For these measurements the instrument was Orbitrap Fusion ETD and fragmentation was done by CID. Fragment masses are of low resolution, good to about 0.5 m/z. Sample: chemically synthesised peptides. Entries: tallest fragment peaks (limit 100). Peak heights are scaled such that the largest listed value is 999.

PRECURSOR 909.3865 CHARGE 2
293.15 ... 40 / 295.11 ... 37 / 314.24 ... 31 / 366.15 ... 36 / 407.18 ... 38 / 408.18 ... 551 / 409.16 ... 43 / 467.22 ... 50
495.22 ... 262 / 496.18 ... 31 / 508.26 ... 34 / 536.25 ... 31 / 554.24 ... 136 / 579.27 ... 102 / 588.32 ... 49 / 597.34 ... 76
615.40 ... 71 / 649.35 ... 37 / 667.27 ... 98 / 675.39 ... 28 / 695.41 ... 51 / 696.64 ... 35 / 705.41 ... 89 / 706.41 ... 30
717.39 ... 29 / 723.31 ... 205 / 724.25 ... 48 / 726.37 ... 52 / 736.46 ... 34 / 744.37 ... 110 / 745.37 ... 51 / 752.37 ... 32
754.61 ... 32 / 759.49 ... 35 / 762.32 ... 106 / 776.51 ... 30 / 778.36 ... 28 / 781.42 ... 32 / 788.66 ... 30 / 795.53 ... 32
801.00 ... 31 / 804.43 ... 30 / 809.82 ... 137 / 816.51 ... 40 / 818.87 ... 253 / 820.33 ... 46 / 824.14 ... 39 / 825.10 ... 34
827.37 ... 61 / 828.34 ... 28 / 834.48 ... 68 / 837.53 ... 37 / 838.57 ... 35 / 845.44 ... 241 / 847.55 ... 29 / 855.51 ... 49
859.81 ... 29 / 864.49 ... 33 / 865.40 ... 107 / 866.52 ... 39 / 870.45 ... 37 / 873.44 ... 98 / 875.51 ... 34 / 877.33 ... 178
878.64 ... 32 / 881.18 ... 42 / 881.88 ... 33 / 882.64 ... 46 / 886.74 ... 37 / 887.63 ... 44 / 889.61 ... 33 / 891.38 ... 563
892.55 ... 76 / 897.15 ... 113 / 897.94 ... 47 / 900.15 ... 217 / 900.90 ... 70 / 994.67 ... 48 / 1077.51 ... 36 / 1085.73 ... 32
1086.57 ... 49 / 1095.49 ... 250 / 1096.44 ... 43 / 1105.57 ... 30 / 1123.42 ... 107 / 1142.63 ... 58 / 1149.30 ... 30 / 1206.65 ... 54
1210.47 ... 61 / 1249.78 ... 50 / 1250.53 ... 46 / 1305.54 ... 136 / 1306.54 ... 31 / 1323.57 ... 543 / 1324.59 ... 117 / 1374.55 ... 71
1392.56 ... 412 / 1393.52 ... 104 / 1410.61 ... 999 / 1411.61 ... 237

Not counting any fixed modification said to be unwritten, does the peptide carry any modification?
Modifications to report: none.

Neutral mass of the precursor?
The m/z less the proton mass (1.00728), all multiplied by 2, is 1816.758 Da.

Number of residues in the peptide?
Its length is 16 residues.

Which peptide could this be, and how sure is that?
EEHPTEPSSESLSPEY
Confidence: high

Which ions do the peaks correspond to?
y3 408.18
y4 495.22
y10 1095.49
b6 723.31
b7 820.33
b10 1123.42
b11 1210.47
b12 1323.57
b13 1410.61
b15^2+ 818.87
y2-H2O 293.15
y10-H2O 1077.51
b6-H2O 705.41
b12-H2O 1305.54
b13-H2O 1392.56
prec-H2O^2+ 900.15
y3 iso1 409.16
y4 iso1 496.18
b6-H2O iso1 706.41
b6 iso1 724.25
y10 iso1 1096.44
b12-H2O iso1 1306.54
b12 iso1 1324.59
b13-H2O iso1 1393.52
b13 iso1 1411.61

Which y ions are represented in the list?
y3, y4 and y10.

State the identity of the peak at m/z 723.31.
m/z 723.31 is due to b6, that is, the first 6 residues (EEHPTE), charge 1+.

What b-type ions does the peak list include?
b6, b7, b10, b11, b12, b13 and b15.

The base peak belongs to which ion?
The annotation at m/z 1410.61 is b13, which stands for the first 13 residues (EEHPTEPSSESLS), charge 1+.